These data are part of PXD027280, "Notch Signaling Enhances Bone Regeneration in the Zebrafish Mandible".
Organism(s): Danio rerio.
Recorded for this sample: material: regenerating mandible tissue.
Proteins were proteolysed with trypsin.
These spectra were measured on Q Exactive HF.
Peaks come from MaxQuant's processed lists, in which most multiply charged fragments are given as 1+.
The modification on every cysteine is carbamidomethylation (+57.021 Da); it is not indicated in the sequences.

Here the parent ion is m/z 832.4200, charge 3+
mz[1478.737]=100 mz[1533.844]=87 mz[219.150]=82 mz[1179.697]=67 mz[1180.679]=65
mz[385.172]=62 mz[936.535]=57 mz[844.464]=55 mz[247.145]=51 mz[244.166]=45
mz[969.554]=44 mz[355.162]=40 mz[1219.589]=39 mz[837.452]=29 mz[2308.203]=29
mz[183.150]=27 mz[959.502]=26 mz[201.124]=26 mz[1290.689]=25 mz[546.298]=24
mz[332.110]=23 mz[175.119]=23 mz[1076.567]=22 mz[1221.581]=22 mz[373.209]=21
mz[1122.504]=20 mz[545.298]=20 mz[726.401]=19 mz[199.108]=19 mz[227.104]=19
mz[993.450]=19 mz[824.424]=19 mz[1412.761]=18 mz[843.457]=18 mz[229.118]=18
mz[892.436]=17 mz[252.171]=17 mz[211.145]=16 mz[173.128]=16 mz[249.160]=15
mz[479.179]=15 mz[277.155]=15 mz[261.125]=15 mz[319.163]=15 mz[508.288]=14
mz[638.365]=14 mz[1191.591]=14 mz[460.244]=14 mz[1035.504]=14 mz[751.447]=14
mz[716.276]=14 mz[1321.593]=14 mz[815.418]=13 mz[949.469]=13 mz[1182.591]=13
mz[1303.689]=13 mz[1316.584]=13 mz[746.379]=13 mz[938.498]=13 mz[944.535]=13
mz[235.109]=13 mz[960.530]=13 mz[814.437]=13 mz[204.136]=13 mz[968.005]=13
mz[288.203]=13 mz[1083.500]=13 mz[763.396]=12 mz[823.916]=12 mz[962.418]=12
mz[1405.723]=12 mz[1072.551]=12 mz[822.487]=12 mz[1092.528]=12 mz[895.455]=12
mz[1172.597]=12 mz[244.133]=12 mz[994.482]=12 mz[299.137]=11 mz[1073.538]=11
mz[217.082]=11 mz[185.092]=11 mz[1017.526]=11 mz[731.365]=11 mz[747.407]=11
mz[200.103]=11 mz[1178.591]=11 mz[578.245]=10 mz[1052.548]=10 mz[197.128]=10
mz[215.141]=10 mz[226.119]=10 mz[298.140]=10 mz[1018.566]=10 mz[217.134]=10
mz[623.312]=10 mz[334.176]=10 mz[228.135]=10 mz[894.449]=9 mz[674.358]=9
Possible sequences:
#1 VFSEDPTADPEQPIFALSAHVPK (prob. 90%)
Chemical formula: C114H171N27O36 | Error: +0.1 ppm | Matched intensity: 31% | Protein: Probable cytosolic iron-sulfur protein assembly protein ciao1 (ciao1, Q6P0D9) | Location: 272-294 | Organism: Danio rerio | Measured neutral mass: 2494.238 Da | Order not fixed by the main ion series: V1-F2, E4-D5, P6-D9, P10-Q12, P13-I14, S18-V21, P22-K23
Annotation: a2 (219.150); y2 (244.166); b2 (247.145); int(SED) (332.110); b3 (334.176); int(PEQ) (355.162); int(DPTA) (385.172); int(FSED) (479.179); b5 (578.245); y6 (638.365); y7 (751.447); y8 (822.487); y18^2 (959.502); b9 (962.418); y9 (969.554); y20-18^2 (1072.551); y11 (1179.697); b12 (1316.584); y14 (1533.844)